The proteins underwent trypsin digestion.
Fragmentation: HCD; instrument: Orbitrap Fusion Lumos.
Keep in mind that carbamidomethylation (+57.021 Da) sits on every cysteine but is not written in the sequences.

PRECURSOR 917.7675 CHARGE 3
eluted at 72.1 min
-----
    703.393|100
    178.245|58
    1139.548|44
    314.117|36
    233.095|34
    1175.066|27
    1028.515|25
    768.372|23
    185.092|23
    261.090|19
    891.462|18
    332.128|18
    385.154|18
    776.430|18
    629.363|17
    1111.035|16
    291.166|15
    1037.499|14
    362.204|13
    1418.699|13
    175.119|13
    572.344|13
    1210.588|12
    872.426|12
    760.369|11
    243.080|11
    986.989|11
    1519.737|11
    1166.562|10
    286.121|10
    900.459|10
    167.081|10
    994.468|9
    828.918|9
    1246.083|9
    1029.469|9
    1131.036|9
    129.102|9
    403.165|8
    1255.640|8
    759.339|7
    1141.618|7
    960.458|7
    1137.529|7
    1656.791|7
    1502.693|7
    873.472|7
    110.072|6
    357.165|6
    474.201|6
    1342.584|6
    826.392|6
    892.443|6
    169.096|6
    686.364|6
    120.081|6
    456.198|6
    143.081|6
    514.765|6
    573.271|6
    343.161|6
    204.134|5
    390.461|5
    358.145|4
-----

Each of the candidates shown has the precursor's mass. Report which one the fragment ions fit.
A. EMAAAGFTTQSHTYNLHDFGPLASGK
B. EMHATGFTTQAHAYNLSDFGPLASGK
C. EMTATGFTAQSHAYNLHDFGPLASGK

A, that is, EMAAAGFTTQSHTYNLHDFGPLASGK.

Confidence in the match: 0.99
Ions assigned:
m/z 110.072: imm. H
m/z 120.081: imm. F
m/z 129.102: y1-H2O
m/z 143.081: int AA
m/z 204.134: y2
m/z 233.095: a2
m/z 243.080: b2-H2O
m/z 261.090: b2
m/z 291.166: y3
m/z 314.117: b3-H2O
m/z 332.128: b3
m/z 362.204: y4
m/z 385.154: b4-H2O
m/z 403.165: b4
m/z 456.198: b5-H2O
m/z 474.201: b5
m/z 514.765: y10^2+
m/z 572.344: y6
m/z 629.363: y7
m/z 760.369: y14^2+
m/z 776.430: y8
m/z 828.918: y15^2+
m/z 872.426: y16^2+
m/z 891.462: y9
m/z 986.989: y18^2+
m/z 1028.515: y10
m/z 1037.499: y19^2+
m/z 1111.035: y20^2+
m/z 1131.036: y21-NH3^2+
m/z 1139.548: y21^2+
m/z 1141.618: y11
m/z 1166.562: y22-NH3^2+
m/z 1175.066: y22^2+
m/z 1210.588: y23^2+
m/z 1246.083: y24^2+
m/z 1255.640: y12
m/z 1418.699: y13
m/z 1519.737: y14
m/z 1656.791: y15